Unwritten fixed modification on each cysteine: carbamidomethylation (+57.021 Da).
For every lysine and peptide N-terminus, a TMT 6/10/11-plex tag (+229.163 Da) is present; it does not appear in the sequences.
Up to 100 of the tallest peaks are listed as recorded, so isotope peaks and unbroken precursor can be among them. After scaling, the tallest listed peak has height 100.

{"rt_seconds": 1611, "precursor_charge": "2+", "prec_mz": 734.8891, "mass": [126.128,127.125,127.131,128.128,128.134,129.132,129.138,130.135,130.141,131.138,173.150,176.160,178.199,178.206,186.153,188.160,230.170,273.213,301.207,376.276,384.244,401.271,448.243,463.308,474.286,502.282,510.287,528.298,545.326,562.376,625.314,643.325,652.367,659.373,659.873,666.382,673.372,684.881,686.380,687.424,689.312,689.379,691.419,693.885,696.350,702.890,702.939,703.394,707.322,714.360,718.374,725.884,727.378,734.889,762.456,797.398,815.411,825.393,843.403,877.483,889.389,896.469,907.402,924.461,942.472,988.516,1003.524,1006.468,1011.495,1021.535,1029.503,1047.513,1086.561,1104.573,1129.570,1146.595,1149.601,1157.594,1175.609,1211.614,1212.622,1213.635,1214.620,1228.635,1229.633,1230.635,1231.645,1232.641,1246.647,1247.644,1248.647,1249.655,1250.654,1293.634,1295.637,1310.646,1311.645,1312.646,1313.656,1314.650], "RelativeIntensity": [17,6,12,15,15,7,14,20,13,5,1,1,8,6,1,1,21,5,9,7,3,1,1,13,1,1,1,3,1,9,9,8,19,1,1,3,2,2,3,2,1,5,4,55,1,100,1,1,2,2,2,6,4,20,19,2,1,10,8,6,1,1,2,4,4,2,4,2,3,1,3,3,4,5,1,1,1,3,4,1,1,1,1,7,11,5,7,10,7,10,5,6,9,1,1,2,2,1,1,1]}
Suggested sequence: AM(+31.99)QDAEVSK (0.90)
Monoisotopic mass: 1467.7645 Da | Mass error: -0.6 ppm | Backbone bonds with an ion: 7 of 8 | From protein: Stress-70 protein, mitochondrial (Hspa9, P38647) | Position in protein: 369-377 | Protein's organism: Mus musculus | Residues the ladder does not order: M2-Q3
Assignments:
230.17  whole tag
734.89  precursor^2+
130.14  reporter ion
762.46  y5
126.13  reporter ion
128.13  reporter ion
128.13  reporter ion
129.14  reporter ion
130.14  reporter ion
463.31  y2
127.13  reporter ion
562.38  y3
301.21  b1
129.13  reporter ion
376.28  y1
127.13  reporter ion
877.48  y6
725.88  precursor-H2O^2+
273.21  a1
131.14  reporter ion
691.42  y4
707.32  b4
988.52  y7-NH3
907.40  b6
1006.47  b7
889.39  b6-H2O
689.31  b4-H2O

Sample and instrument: Organism of origin: Mus musculus. Sample conditions: run type: fraction series; material: liver; genotype: Hlcs floxed; time: 24 h fasted; tmt mix: eGFP-injected control and iCre-injected Hlcs liver knockout; fraction: 22. The protease here was trypsin. Precursors were fragmented using HCD; instrument: Orbitrap Fusion Lumos.